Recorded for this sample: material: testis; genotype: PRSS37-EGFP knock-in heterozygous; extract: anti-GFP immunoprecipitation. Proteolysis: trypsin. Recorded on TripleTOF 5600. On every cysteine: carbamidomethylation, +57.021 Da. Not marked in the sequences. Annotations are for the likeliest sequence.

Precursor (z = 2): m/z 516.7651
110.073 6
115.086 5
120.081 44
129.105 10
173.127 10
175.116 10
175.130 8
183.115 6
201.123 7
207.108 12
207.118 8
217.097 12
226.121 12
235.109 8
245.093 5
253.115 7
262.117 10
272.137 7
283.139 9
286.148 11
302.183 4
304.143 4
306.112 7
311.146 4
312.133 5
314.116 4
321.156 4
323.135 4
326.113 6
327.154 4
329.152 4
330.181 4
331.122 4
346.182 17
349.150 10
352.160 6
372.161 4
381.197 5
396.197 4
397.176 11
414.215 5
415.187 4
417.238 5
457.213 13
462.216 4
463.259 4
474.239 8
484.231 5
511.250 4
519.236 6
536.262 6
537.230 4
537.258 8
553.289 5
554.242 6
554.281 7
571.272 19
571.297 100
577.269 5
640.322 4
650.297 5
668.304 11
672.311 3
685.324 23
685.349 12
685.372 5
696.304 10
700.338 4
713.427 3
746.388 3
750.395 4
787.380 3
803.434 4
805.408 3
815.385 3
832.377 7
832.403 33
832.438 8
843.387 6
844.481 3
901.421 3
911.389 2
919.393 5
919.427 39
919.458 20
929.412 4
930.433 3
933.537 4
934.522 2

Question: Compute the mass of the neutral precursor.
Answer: M = (m/z − 1.00728) × 2 = 1031.516 Da.

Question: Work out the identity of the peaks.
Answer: 175.12 is y1 +R; 346.18 is y3 +GN; 474.24 is y4 +Q; 571.30 is y5 +P; 286.15 is y5^2; 685.35 is y6 +N; 832.40 is y7 +F; 919.43 is y8 +S; 201.12 is b2 +IS; 272.14 is y2-NH3; 329.15 is y3-NH3; 457.21 is y4-NH3; 668.30 is y6-NH3; 815.39 is y7-NH3; 901.42 is y8-H2O; 183.12 is b2-H2O; 330.18 is b3-H2O; 173.13 is a2; 217.10 is int. SF-H2O; 235.11 is int. SF; 262.12 is int. FN; 283.14 is int. PQG; 349.15 is int. SFN; 120.08 is imm F

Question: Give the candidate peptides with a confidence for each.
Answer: ISFNPQGNR (0.99)

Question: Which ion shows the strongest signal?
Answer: The ion y5 gives the peak at m/z 571.297; it corresponds to the last 5 residues (PQGNR), charge 1+.

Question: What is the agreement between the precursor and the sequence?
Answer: By calculation the m/z is 516.7647, which means an error of +0.8 ppm.